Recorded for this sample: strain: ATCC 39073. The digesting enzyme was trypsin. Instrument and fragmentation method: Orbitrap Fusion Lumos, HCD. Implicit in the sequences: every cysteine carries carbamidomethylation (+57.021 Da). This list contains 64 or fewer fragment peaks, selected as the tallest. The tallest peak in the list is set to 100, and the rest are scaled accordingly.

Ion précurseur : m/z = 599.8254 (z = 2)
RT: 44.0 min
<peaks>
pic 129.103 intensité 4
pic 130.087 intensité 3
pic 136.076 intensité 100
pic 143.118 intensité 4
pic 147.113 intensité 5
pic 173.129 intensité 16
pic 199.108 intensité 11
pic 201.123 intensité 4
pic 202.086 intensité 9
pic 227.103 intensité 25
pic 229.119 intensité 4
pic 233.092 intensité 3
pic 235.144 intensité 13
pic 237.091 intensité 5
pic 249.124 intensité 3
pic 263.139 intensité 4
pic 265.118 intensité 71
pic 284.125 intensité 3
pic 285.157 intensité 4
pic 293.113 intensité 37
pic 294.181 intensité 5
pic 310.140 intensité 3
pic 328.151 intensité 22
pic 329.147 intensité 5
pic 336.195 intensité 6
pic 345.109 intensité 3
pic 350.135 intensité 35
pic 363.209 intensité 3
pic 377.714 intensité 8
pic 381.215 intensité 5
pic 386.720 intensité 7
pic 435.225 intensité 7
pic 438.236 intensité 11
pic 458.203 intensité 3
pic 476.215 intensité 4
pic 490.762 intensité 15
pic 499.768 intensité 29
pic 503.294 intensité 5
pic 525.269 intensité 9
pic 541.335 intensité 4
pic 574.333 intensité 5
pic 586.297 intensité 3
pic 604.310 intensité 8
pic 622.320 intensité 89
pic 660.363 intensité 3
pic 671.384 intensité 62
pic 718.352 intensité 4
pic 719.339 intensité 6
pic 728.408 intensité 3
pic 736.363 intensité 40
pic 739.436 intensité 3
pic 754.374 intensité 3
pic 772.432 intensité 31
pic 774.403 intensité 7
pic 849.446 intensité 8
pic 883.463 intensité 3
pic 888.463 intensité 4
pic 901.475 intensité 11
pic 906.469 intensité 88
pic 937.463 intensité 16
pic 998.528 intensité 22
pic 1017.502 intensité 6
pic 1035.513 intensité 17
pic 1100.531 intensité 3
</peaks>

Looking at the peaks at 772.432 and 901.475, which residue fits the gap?
Between the peaks lies a gap of 129.043, matching glutamate (E), for which the residue mass is 129.043.

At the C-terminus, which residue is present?
Arginine, written R.

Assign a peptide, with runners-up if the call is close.
SLPETPAGALSR
Estimated probability: 0.99

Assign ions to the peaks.
y5 503.294; y6 +A 574.333; y7 +P 671.384; y7 2+ 336.195; y8 +T 772.432; y8 2+ 386.720; y9 +E 901.475; y10 +P 998.528; y10 2+ 499.768; b2 +SL 201.123; y8-H2O 2+ 377.714; y9-H2O 883.463; y10-H2O 2+ 490.762; a2 173.129; int. PET-H2O 310.140; int. PET 328.151

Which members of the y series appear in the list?
y5, y6, y7, y8, y9 and y10.

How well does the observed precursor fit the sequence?
The mass error is +0.7 ppm, as the calculated m/z is 599.8250.